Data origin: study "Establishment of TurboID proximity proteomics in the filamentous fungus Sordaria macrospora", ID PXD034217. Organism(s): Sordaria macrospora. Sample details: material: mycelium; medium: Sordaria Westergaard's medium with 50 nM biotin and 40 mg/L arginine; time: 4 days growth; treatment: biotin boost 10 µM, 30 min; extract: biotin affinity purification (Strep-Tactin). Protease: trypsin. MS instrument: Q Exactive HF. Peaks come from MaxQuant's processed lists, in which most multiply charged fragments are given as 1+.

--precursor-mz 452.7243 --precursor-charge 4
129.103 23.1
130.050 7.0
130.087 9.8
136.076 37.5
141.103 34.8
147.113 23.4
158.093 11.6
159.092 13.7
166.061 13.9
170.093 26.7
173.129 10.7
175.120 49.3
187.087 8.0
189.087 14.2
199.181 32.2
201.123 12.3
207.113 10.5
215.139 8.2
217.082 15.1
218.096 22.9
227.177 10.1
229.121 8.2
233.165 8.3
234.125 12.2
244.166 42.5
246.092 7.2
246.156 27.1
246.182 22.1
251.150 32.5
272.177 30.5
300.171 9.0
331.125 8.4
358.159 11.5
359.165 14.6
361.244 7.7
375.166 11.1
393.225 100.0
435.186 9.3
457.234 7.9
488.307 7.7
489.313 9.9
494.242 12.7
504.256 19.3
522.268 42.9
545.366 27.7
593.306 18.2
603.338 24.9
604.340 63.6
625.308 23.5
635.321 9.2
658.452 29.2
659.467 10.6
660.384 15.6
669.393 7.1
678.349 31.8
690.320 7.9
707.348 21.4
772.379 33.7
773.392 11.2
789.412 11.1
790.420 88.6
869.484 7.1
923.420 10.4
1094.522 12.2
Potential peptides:
- IHPGYGFLSENAEFAR: near certain, 99%
Elemental formula: C83H118N22O24 | Precursor error: -0.5 ppm | Share of listed intensity explained: 35% | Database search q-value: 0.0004 | Species: Sordaria macrospora | Specificity: one end was not made by the enzyme
Explained peaks: Y immonium at 136.076, y1-NH3 at 158.093, y1 at 175.120, y2 at 246.156, b2 at 251.150, int(SEN) at 331.125, int(PGYG) at 375.166, y3 at 393.225, y4-H2O at 504.256, y4 at 522.268, y5 at 593.306, b6 at 625.308, int(PGYGFL) at 635.321, y6-NH3 at 690.320, y6 at 707.348, b7 at 772.379, y8 at 923.420